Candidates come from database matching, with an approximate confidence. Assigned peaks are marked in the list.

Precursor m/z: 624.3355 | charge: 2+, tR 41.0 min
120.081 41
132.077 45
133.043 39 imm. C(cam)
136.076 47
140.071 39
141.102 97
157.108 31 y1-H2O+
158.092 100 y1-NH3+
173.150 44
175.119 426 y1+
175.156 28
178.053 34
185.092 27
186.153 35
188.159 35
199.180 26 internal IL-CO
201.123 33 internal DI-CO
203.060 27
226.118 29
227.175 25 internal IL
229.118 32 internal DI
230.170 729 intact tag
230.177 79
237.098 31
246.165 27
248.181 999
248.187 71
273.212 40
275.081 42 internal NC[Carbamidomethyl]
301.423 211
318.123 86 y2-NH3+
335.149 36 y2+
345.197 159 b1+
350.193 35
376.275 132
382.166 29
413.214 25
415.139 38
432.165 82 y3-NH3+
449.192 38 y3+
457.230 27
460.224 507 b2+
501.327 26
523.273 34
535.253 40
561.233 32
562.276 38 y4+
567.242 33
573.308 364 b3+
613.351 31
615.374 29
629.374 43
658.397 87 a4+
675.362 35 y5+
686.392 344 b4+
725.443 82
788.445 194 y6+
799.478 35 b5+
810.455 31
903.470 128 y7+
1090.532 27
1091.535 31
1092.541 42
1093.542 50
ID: [TMT6plex]-DDILINC[Carbamidomethyl]R, 99%
Modifications: a TMT 6/10/11-plex tag on the N-terminus and carbamidomethylation on C7
Theoretical neutral mass: 1246.6543 Da
Source protein: DDB1- and CUL4-associated factor 6 (Dcaf6, Q9DC22)
Location: 184-191
Order taken from the database: none

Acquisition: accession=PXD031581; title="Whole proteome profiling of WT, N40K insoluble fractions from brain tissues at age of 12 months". The biological source of the sample is Mus musculus. The sample: run type: fraction series; material: hippocampus; time: 12 months of age; extract: RIPA-insoluble fraction (8 M urea, 2% SDS); tmt mix: wild type and N40K transgenic; fraction: 30. Peptides were produced with trypsin as the protease. Fragmentation was carried out by HCD, with Q Exactive HF as the instrument.